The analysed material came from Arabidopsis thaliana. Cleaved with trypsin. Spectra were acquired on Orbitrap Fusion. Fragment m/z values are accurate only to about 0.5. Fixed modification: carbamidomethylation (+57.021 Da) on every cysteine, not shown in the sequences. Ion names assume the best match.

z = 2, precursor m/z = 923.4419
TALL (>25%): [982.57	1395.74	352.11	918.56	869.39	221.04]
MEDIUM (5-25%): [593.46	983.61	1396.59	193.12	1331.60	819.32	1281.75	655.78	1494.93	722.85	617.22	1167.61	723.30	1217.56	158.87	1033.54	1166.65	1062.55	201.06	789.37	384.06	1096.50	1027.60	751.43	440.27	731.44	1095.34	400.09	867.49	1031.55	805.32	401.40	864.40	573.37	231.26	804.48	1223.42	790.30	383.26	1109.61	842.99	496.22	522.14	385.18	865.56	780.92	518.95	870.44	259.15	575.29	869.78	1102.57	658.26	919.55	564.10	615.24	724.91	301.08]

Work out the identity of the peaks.
193.12,a2
221.04,b2
352.11,b3
522.14,y4
593.46,y5
723.30,a7
751.43,b7
864.40,b8
869.39,y7
982.57,y8
983.61,y8 isotope
1166.65,y10
1281.75,y11
1395.74,y12
1396.59,y12 isotope
1494.93,y13

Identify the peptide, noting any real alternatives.
GYMVNDAIIFEAEM(ox)VK
Reliability: firm

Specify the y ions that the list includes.
y4, y5, y7, y8, y10, y11, y12 and y13.

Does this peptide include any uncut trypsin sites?
No site was missed.